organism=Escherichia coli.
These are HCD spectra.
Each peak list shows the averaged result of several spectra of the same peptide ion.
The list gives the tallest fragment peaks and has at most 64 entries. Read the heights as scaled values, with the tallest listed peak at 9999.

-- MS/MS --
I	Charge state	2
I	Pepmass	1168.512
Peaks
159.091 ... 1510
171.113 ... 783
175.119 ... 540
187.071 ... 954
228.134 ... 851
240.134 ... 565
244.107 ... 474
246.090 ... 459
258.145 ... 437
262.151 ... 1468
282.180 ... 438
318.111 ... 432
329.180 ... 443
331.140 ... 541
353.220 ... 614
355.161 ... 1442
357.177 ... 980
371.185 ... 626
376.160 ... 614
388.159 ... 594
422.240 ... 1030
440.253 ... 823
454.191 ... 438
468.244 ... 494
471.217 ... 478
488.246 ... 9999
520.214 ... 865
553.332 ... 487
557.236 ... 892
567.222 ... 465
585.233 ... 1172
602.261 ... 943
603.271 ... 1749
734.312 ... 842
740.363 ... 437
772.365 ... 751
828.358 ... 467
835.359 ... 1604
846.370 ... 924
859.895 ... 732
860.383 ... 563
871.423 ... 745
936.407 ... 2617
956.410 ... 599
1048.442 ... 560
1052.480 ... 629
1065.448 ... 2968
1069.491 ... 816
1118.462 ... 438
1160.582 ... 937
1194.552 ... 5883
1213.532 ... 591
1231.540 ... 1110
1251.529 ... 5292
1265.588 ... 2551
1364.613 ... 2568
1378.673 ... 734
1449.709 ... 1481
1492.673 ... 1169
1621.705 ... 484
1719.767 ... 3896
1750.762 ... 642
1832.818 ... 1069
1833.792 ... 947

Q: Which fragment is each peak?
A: immonium W at 159.091; b2+ at 171.113; y1+ at 175.119; int GE at 187.071; b3+ at 228.134; y2+ at 262.151; a4+ at 329.180; int PEQ at 355.161; b4+ at 357.177; int PEQL at 468.244; y4-NH3+ at 471.217; y4+ at 488.246; y5+ at 603.271; y6+ at 734.312; y7+ at 835.359; y14++ at 859.895; y14++ iso1 at 860.383; y8+ at 936.407; y9+ at 1065.448; y10+ at 1251.529; y11+ at 1364.613; y12+ at 1492.673; y13+ at 1621.705; y15+ at 1832.818; y15+ iso1 at 1833.792

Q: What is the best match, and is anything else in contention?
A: {"GLGEM[Oxidation]NPEQLWETTMDPESR": "98%"}

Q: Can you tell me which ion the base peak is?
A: The identity of the m/z 488.246 peak is y4+: the last 4 residues (PESR), charge 1+.

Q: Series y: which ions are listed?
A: y1, y2, y4, y5, y6, y7, y8, y9, y10, y11, y12, y13, y14 and y15.

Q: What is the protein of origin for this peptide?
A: DNA gyrase subunit B (gyrB, P0AES6), residues 741 to 760.